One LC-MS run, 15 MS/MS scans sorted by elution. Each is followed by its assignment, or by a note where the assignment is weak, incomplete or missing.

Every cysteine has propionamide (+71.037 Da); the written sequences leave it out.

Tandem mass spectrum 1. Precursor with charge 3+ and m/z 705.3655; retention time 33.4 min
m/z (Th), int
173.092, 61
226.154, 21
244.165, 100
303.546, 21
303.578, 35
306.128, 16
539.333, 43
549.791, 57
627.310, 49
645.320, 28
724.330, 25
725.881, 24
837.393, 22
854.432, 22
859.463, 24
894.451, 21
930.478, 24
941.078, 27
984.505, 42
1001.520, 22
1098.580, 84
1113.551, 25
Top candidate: TAATGTAAPTATPAAQESGTIPK selected as M+1 (prob. 90%)
PTMs: none
Formula: C89H149N25O34
Backbone bonds with an ion: 7 of 22
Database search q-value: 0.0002
Order not fixed by the main ion series: T1-A2, A3-A8, P9-T12, Q16-I21, P22-K23
Matched peaks: [(244.165, "y2"), (859.463, "y8"), (930.478, "y9"), (1001.520, "y10"), (1098.580, "y11"), (549.791, "y11 2+"), (173.092, "b2"), (645.320, "b8"), (226.154, "y2-H2O"), (984.505, "y10-NH3"), (725.881, "y15-H2O 2+"), (627.310, "b8-H2O")]

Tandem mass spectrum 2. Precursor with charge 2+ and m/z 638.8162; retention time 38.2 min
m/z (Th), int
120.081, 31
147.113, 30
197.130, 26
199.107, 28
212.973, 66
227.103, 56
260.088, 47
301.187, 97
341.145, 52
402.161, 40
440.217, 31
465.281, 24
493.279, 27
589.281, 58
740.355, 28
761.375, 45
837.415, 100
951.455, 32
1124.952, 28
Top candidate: VPENPP(ox)SM(ox)VFK (prob. 65%); else VPENP(ox)PSM(ox)VFK (prob. 5%)
Matched peaks (best match): [(147.113, "y1"), (740.355, "y6"), (837.415, "y7"), (951.455, "y8"), (589.281, "y10 2+"), (197.130, "b2"), (440.217, "b4"), (341.145, "int PEN"), (120.081, "imm(F)")]

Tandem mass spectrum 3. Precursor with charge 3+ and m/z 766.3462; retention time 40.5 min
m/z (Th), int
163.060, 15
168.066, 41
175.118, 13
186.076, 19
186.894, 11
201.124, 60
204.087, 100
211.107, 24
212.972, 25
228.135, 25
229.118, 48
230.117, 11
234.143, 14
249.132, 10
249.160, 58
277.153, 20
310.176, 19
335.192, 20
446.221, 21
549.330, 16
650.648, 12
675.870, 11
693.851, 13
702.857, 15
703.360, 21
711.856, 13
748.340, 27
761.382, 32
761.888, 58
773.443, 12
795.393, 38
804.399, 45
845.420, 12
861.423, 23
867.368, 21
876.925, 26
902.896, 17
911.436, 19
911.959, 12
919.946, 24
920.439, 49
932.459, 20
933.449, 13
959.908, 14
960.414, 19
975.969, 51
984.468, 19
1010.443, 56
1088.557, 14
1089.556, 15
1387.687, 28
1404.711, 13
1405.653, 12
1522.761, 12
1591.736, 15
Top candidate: YLTNAYSRDEFTNTCPSDK selected as M+1 (prob. 90%)
PTMs: only the fixed ones
Formula: C98H146N26O36S
Backbone bonds with an ion: 5 of 18
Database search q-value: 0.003
Order not fixed by the main ion series: Y1-L2, Y6-C15, P16-K19
Matched peaks: [(446.221, "y4"), (867.368, "y14 2+"), (902.896, "y15 2+"), (959.908, "y16 2+"), (1010.443, "y17 2+"), (277.153, "b2"), (249.160, "a2"), (960.414, "y16 2+ iso1")]

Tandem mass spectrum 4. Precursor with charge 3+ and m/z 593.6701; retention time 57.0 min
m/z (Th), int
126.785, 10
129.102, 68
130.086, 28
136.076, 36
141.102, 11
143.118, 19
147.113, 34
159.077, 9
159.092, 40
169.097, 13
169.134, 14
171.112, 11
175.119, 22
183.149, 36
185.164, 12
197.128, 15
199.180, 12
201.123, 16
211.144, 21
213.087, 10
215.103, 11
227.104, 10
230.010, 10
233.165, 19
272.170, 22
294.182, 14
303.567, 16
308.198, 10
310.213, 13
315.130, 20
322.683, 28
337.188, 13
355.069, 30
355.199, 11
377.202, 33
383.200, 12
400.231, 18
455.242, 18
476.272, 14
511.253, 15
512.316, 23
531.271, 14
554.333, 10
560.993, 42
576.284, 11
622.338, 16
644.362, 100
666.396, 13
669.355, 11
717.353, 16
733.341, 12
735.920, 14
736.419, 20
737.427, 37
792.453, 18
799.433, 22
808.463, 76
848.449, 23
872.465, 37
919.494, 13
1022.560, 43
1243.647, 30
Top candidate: KGVNLPGAAVDLPAVSE(me)K (prob. 90%)
PTMs: methylation on E17
Formula: C79H135N21O25
Backbone bonds with an ion: 10 of 17
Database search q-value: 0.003
Order not fixed by the main ion series: K1-L5, P6-G7, P13-A14, S16-E17
Matched peaks: [(147.113, "y1"), (377.202, "y3"), (476.272, "y4"), (644.362, "y6"), (322.683, "y6 2+"), (872.465, "y8"), (512.316, "b5"), (666.396, "b7"), (737.427, "b8"), (808.463, "b9"), (1022.560, "b11"), (129.102, "y1-H2O"), (130.086, "y1-NH3"), (169.097, "b2-NH3"), (736.419, "b16-H2O 2+"), (355.199, "int PAVS")]

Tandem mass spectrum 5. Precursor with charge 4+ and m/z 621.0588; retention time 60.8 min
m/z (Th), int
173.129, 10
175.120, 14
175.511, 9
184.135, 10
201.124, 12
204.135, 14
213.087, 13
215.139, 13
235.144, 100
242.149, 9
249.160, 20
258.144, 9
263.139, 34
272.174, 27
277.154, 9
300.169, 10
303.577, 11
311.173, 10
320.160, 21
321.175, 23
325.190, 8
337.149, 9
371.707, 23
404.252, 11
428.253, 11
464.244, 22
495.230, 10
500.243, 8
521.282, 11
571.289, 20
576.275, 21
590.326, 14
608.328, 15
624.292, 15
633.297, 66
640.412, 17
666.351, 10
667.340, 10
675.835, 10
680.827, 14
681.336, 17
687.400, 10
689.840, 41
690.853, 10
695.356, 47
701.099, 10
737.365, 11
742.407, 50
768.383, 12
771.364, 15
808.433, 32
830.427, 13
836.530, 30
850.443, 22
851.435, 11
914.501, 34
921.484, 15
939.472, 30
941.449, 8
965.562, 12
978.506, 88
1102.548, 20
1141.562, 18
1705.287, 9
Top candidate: EKNQDHSALQNLYMLSSTVSSK selected as M+1 (prob. 90%)
PTMs: none
Formula: C104H170N30O38S
Backbone bonds with an ion: 10 of 21
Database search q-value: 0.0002
Order not fixed by the main ion series: E1-K2, N3-Q4, D5-Q10, S17-V19, S20-K22
Matched peaks: [(321.175, "y3"), (608.328, "y6"), (695.356, "y7"), (808.433, "y8"), (939.472, "y9"), (1102.548, "y10"), (258.144, "b2"), (500.243, "b4"), (576.275, "b10 2+"), (633.297, "b11 2+"), (689.840, "b12 2+"), (771.364, "b13 2+"), (921.484, "y9-H2O"), (624.292, "b11-H2O 2+"), (680.827, "b12-H2O 2+"), (681.336, "b12-NH3 2+"), (495.230, "int YMLS")]

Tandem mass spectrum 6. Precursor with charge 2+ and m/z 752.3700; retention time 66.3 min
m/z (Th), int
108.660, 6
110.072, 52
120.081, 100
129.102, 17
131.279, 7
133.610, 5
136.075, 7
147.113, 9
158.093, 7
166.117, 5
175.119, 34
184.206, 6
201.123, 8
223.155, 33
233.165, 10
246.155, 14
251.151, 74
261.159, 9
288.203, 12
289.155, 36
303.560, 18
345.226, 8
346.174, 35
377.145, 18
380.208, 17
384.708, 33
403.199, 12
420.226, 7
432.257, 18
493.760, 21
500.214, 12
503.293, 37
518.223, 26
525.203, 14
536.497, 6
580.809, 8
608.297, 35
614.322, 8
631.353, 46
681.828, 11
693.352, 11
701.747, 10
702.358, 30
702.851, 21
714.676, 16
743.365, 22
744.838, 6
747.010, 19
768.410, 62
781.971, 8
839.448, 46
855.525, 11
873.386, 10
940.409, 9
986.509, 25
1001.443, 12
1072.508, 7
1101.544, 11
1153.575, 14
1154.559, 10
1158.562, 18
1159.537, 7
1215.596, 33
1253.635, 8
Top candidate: (fo)-LFGGDFAHQASVAR (prob. 85%)
PTMs: formylation on the N-terminus
Formula: C67H98N20O20
Backbone bonds with an ion: 13 of 13
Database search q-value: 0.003
Order not fixed by the main ion series: none
Matched peaks: [(175.119, "y1"), (246.155, "y2"), (345.226, "y3"), (432.257, "y4"), (503.293, "y5"), (631.353, "y6"), (768.410, "y7"), (384.708, "y7 2+"), (839.448, "y8"), (420.226, "y8 2+"), (986.509, "y9"), (493.760, "y9 2+"), (1101.544, "y10"), (1158.562, "y11"), (1215.596, "y12"), (608.297, "y12 2+"), (681.828, "y13 2+"), (289.155, "b2"), (346.174, "b3"), (403.199, "b4"), (518.223, "b5"), (873.386, "b8"), (1001.443, "b9"), (158.093, "y1-NH3"), (614.322, "y6-NH3"), (500.214, "b5-H2O"), (261.159, "a2"), (743.365, "prec-H2O 2+"), (377.145, "int FGGD"), (110.072, "imm(H)"), (120.081, "imm(F)")]

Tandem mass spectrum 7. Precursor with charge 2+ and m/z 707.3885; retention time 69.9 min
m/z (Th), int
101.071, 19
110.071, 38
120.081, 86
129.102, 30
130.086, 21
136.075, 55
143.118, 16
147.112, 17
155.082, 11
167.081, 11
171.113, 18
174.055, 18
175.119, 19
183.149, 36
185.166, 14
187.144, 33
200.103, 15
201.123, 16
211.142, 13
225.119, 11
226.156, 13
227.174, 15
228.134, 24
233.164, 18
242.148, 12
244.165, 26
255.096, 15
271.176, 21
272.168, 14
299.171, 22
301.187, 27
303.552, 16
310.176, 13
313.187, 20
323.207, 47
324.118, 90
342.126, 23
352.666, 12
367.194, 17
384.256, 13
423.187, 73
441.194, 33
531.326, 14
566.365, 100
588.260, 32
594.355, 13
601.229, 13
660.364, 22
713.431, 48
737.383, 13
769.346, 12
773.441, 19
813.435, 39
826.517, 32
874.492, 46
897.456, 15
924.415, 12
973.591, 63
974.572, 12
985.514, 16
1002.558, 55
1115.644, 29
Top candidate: (fo)-EPSVFIFPPKPK (prob. 85%)
PTMs: formylation on the N-terminus
Formula: C70H104N14O17
Backbone bonds with an ion: 8 of 11
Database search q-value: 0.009
Order not fixed by the main ion series: E1-P2, P8-K10
Matched peaks: [(147.112, "y1"), (244.165, "y2"), (566.365, "y5"), (713.431, "y6"), (826.517, "y7"), (973.591, "y8"), (255.096, "b2"), (342.126, "b3"), (441.194, "b4"), (588.260, "b5"), (129.102, "y1-H2O"), (130.086, "y1-NH3"), (324.118, "b3-H2O"), (423.187, "b4-H2O"), (323.207, "int PPK"), (120.081, "imm(F)")]

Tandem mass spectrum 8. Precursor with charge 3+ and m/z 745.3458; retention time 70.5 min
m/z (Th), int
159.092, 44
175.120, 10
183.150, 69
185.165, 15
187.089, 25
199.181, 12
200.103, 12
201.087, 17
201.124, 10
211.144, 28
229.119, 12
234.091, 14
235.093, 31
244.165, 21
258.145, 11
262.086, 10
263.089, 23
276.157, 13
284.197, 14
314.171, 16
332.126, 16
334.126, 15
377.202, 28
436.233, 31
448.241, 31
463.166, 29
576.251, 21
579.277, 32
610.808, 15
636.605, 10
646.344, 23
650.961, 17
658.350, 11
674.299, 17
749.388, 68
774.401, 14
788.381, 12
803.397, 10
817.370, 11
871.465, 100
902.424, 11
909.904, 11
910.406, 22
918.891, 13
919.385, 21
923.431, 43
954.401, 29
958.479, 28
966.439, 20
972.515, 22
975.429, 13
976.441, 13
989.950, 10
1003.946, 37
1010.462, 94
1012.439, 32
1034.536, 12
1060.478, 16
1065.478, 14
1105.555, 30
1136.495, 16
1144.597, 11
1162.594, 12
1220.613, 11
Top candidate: MMAEIYTNGPISCGIMATEK selected as M+3 (prob. 75%); else MMAEIYTN(deam)GPISCGIMATEK selected as M+2 (prob. 25%)
Matched peaks (best match): [(276.157, "y2"), (377.202, "y3"), (448.241, "y4"), (579.277, "y5"), (749.388, "y7"), (923.431, "y8"), (1010.462, "y9"), (1220.613, "y11"), (610.808, "y11 2+"), (263.089, "b2"), (334.126, "b3"), (463.166, "b4"), (576.251, "b5"), (954.401, "b8"), (258.145, "y2-H2O"), (1105.555, "y10-H2O"), (235.093, "a2"), (314.171, "int AEI"), (332.126, "int MAE")]

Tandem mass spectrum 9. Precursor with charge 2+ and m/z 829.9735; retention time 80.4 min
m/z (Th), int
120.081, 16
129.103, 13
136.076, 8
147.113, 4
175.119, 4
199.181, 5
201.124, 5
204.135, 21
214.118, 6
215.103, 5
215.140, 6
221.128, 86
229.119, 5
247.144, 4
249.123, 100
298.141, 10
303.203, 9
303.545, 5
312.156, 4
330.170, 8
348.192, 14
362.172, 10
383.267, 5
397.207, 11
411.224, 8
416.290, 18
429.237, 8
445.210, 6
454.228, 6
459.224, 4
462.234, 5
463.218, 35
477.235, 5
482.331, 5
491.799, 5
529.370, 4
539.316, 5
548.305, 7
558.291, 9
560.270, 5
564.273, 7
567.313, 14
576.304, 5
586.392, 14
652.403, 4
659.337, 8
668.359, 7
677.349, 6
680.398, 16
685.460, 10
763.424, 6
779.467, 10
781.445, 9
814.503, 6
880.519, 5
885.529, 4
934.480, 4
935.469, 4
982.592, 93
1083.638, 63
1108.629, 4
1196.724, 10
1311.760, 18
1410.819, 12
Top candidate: TFVN(deam)ITPAEVGILVGK (prob. 99%)
PTMs: deamidation on N4
Formula: C77H127N17O23
Backbone bonds with an ion: 13 of 15
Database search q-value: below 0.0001
Order not fixed by the main ion series: T1-F2, P7-A8
Matched peaks: [(147.113, "y1"), (204.135, "y2"), (303.203, "y3"), (416.290, "y4"), (529.370, "y5"), (586.392, "y6"), (685.460, "y7"), (814.503, "y8"), (982.592, "y10"), (491.799, "y10 2+"), (1083.638, "y11"), (1196.724, "y12"), (1311.760, "y13"), (1410.819, "y14"), (249.123, "b2"), (348.192, "b3"), (463.218, "b4"), (576.304, "b5"), (677.349, "b6"), (129.103, "y1-H2O"), (445.210, "b4-H2O"), (558.291, "b5-H2O"), (659.337, "b6-H2O"), (221.128, "a2"), (548.305, "a5"), (201.124, "int N(deam)I-CO"), (215.103, "int VN(deam)"), (215.140, "int IT"), (229.119, "int N(deam)I"), (247.144, "int FV"), (298.141, "int PAE"), (362.172, "int FVN(deam)"), (383.267, "int VGIL"), (397.207, "int PAEV"), (429.237, "int VN(deam)IT"), (454.228, "int PAEVG"), (567.313, "int PAEVGI"), (120.081, "imm(F)")]

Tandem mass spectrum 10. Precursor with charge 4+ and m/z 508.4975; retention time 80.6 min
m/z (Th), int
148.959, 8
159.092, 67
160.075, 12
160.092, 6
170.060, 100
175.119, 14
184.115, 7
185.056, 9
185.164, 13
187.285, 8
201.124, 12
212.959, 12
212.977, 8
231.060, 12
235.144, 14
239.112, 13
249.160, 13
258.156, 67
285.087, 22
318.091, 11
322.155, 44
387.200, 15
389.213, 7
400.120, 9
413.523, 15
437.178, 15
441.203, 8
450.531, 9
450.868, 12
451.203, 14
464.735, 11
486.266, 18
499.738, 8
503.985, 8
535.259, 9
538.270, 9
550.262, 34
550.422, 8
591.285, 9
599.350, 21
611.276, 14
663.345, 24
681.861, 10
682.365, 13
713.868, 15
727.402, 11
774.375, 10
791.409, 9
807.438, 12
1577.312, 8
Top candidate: WDDSVTHIFHQLLDM(ox)R selected as M+2 (prob. 99%)
PTMs: oxidation on M15
Formula: C90H133N25O27S
Backbone bonds with an ion: 9 of 15
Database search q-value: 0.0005
Order not fixed by the main ion series: W1-V5, T6-I8
Matched peaks: [(175.119, "y1"), (322.155, "y2"), (437.178, "y3"), (550.262, "y4"), (663.345, "y5"), (791.409, "y6"), (464.735, "y7 2+"), (538.270, "y8 2+"), (713.868, "y11 2+"), (413.523, "b10 3+"), (258.156, "y2-CH4SO"), (486.266, "y4-CH4SO"), (599.350, "y5-CH4SO"), (727.402, "y6-CH4SO"), (774.375, "y6-NH3"), (387.200, "y6-H2O 2+"), (681.861, "y11-CH4SO 2+"), (318.091, "int DDS"), (159.092, "imm(W)"), (682.365, "y11-CH4SO 2+ iso1")]

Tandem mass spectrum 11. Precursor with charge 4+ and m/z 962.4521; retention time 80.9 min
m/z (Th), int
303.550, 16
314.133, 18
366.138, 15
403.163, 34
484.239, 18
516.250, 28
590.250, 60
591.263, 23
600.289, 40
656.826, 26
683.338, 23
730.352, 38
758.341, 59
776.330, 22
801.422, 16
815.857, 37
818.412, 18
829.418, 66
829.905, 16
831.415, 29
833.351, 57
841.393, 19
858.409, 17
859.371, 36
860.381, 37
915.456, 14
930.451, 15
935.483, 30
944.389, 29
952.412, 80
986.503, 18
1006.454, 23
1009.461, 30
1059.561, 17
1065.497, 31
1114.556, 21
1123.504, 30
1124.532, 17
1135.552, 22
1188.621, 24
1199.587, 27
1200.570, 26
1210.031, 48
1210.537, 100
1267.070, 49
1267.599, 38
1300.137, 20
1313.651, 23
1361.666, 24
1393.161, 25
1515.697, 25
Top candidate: IM(ox)RPTDVPDTGLLCDLLWSDPDKDVQGWGENDR selected as M+3 (prob. 85%)
PTMs: oxidation on M2
Formula: C165H255N45O57S2
Backbone bonds with an ion: 13 of 32
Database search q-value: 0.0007
Order not fixed by the main ion series: I1-D6, P8-G11, C14-D15, P21-Q26, G29-R33
Matched peaks: [(590.250, "y5"), (776.330, "y6"), (833.351, "y7"), (758.341, "y13 2+"), (815.857, "y14 2+"), (859.371, "y15 2+"), (952.412, "y16 2+"), (1065.497, "y18 2+"), (1210.031, "y20 2+"), (730.352, "b6"), (829.418, "b7"), (600.289, "b11 2+"), (656.826, "b12 2+"), (944.389, "y8-NH3"), (1124.532, "b10-H2O"), (801.422, "a7"), (314.133, "int PTD"), (403.163, "int LCD"), (484.239, "int PDTGL"), (516.250, "int LLCD"), (683.338, "int PDKDVQ"), (1210.537, "y20 2+ iso1")]

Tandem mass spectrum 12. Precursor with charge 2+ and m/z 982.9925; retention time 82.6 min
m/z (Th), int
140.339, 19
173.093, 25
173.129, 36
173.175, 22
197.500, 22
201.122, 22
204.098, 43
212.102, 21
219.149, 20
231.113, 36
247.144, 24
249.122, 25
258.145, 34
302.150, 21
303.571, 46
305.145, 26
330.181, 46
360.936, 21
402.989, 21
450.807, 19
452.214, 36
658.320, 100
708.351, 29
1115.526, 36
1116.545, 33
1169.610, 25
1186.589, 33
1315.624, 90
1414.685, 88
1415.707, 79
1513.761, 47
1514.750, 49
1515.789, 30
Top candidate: SLGISPFHEFAEVVFTAN (prob. 90%)
PTMs: none
Formula: C92H133N21O27
Backbone bonds with an ion: 8 of 17
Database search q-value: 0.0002
Order not fixed by the main ion series: S1-L2, I4-A11, A17-N18
Matched peaks: [(204.098, "y2"), (305.145, "y3"), (452.214, "y4"), (201.122, "b2"), (258.145, "b3"), (1186.589, "b11"), (1315.624, "b12"), (658.320, "b12 2+"), (1414.685, "b13"), (1513.761, "b14"), (173.129, "a2"), (173.093, "int TA"), (219.149, "int VF-CO"), (231.113, "int FT-H2O"), (247.144, "int VF"), (249.122, "int FT")]

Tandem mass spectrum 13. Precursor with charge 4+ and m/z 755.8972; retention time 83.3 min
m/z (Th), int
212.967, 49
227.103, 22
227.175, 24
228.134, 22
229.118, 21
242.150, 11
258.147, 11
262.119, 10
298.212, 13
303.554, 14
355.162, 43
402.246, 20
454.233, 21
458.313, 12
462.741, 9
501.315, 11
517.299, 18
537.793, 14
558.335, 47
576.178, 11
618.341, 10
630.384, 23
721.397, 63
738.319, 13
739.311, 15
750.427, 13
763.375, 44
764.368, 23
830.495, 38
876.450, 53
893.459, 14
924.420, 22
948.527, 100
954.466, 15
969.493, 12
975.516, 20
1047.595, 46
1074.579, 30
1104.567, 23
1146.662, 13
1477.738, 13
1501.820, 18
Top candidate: LM(ox)EPIYLVEIQCPEQVVGGIYGVLNR selected as M+1 (prob. 85%)
PTMs: oxidation on M2
Formula: C136H219N33O40S2
Backbone bonds with an ion: 11 of 25
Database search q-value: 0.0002
Order not fixed by the main ion series: L1-Y6, I10-Q15, G18-I20, L24-R26
Matched peaks: [(402.246, "y3"), (501.315, "y4"), (558.335, "y5"), (721.397, "y6"), (948.527, "y9"), (1047.595, "y10"), (1146.662, "y11"), (763.375, "b6"), (876.450, "b7"), (975.516, "b8"), (1104.567, "b9"), (893.459, "y16-NH3 2+"), (227.103, "int EP"), (228.134, "int QV"), (229.118, "int VE"), (242.150, "int IQ"), (355.162, "int PEQ"), (454.233, "int PEQV")]

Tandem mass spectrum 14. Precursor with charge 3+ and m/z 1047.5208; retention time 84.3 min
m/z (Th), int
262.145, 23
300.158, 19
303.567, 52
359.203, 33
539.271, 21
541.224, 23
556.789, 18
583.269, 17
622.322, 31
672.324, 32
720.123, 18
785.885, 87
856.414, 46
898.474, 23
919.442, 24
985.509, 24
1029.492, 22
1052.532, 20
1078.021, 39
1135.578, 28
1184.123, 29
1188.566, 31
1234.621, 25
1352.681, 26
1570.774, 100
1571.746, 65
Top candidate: SVEDAGITVIGELGLDPGLDHMLAMETIDK selected as M+1 (prob. 60%)
Matched peaks: [(262.145, "y2"), (1188.566, "y10"), (1570.774, "y14"), (785.885, "y14 2+"), (1078.021, "y20 2+"), (1184.123, "y22 2+"), (1234.621, "y23 2+"), (672.324, "b7"), (985.509, "b10"), (919.442, "y17-H2O 2+"), (541.224, "b6-H2O"), (300.158, "int IGE")]

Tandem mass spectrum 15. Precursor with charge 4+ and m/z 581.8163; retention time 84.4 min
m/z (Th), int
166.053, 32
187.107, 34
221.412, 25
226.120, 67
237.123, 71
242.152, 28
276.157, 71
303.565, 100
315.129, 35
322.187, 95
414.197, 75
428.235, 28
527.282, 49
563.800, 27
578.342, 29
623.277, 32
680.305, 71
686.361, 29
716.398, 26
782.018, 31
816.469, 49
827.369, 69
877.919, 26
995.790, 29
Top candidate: AGADVIITYYTPQLLQWLKE selected as M+2 (prob. 90%)
PTMs: none
Formula: C110H168N24O31
Backbone bonds with an ion: 5 of 19
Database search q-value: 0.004
Order not fixed by the main ion series: A1-D4, I7-L14, L15-L18, K19-E20
Matched peaks: [(276.157, "y2"), (816.469, "y6"), (315.129, "b4"), (414.197, "b5"), (527.282, "b6"), (686.361, "y5-NH3")]

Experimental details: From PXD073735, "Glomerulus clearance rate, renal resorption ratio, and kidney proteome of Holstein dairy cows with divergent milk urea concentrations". Origin (species): Bos taurus. Kidney cortex and medulla powder was lysed, separated by SDS-PAGE, and each lane cut into 10 slices for in-gel trypsin digestion. Peptides were run on EASY-nLC 1200 C18 nanoLC with a Q Exactive HF Orbitrap; slice data merged per animal. Sample details: strain: German Holstein; material: kidney cortex and medulla; medium: total mixed ration, 15% crude protein. Proteins were proteolysed with trypsin. Acquisition instrument: Q Exactive HF.